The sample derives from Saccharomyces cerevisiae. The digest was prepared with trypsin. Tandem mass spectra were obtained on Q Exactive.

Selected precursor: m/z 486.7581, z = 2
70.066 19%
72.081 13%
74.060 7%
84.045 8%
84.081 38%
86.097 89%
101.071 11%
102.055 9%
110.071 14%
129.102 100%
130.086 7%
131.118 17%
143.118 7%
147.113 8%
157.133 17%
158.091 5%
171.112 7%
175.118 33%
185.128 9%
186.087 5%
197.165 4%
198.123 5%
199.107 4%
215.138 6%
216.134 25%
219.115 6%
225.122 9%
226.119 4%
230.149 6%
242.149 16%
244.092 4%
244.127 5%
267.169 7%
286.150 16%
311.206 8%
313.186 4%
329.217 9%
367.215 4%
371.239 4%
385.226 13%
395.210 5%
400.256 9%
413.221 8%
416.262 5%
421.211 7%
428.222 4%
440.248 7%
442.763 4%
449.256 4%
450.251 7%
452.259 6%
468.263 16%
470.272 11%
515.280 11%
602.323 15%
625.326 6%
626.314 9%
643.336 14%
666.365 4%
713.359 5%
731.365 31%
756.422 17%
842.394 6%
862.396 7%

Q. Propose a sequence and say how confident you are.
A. LQEGEQIR
Confidence: firm
Next best: n/a

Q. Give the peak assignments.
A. 86.10 [imm L/I]; 175.12 [y1]; 731.37 [y6]; 242.15 [b2]; 602.32 [y5]; 101.07 [imm Q]; 225.12 [b2-NH3]; 102.06 [imm E]; 84.05 [imm E-H2O]; 421.21 [y7-H2O(2+)]; 842.39 [y7-NH3]; 713.36 [y6-H2O]; 416.26 [y3]; 158.09 [y1-NH3]

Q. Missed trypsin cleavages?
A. None.

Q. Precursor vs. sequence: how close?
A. The deviation from the calculated m/z of 486.7591 is -2.0 ppm.

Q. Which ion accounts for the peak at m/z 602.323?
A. m/z 602.323 is identified as y5, representing the last 5 residues (GEQIR), charge 1+.

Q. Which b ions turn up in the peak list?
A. b2.